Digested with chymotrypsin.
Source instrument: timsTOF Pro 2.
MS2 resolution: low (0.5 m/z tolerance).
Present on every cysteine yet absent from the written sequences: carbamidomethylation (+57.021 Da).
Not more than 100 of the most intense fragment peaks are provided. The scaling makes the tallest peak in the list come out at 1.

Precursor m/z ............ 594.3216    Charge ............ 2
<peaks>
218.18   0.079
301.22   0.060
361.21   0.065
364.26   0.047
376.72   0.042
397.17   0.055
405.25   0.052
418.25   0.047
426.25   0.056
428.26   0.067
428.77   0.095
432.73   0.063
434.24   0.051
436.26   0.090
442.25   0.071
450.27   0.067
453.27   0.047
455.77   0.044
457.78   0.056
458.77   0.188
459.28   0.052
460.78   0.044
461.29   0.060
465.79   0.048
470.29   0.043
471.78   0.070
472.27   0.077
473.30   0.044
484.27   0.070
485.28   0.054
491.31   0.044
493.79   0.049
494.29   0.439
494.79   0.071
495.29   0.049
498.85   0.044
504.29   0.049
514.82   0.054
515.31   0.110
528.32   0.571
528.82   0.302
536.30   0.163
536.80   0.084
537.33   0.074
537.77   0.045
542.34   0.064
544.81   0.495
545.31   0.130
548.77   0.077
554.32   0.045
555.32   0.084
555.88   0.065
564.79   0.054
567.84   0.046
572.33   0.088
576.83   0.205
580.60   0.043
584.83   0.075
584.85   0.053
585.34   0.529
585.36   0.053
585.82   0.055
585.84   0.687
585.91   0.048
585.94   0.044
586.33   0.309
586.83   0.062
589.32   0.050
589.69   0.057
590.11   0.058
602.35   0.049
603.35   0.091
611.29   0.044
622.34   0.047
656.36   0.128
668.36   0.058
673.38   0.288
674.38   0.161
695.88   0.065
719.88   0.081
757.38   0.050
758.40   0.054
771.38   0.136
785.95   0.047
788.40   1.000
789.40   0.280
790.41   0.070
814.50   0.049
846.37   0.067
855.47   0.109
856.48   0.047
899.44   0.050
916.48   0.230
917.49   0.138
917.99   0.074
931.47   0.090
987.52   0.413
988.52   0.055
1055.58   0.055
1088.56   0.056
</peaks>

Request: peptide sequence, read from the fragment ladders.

The uncharged mass of the precursor at m/z 594.3216 (2+) is 1186.629 Da.

From a start of water plus a proton (19.018), the y ions read from the C-terminal end:
y? 473.30: +454.28 = an unassigned stretch
y? 602.35: +129.05 = E
y? 673.38: +71.03 = A
y? 788.40: +115.02 = D
y? 916.48: +128.08 = K/Q
y? 987.52: +71.04 = A
y? 1088.56: +101.04 = T
From the end of the y ladder to the whole peptide (MH+): 99.08 = V

Reading the b ions from the N-terminus, with a proton (1.007) as the start:
b? 515.31: +514.30 = an unassigned stretch
b? 586.33: +71.02 = A
b? 1055.58: +469.25 = an unassigned stretch
From the final b ion to the full peptide (MH+, water subtracted): 114.05 = N

Joining the ladders at b 1055.58 and y 473.30: 340.24 = an unassigned stretch

That gives VTA(K/Q)DAE<340.24>N; these steps do not settle the rest.

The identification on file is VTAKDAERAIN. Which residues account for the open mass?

340.24 Da is RAI, whose residues add up to 340.222.
Peptide mass: 1186.631 Da (calculated).

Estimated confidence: 0.99
Assigned peaks: 436.26 = b8^2; 458.77 = y8^2; 473.30 = y4; 494.29 = y9^2; 515.31 = b5; 528.32 = b10^2; 544.81 = y10^2; 585.34 = prec-18^2; 586.33 = b6; 602.35 = y5; 656.36 = y6-17; 673.38 = y6; 674.38 = y6 isotope; 771.38 = y7-17; 788.40 = y7; 789.40 = y7 isotope; 899.44 = y8-17; 916.48 = y8; 917.49 = y8 isotope; 987.52 = y9; 988.52 = y9 isotope; 1055.58 = b10; 1088.56 = y10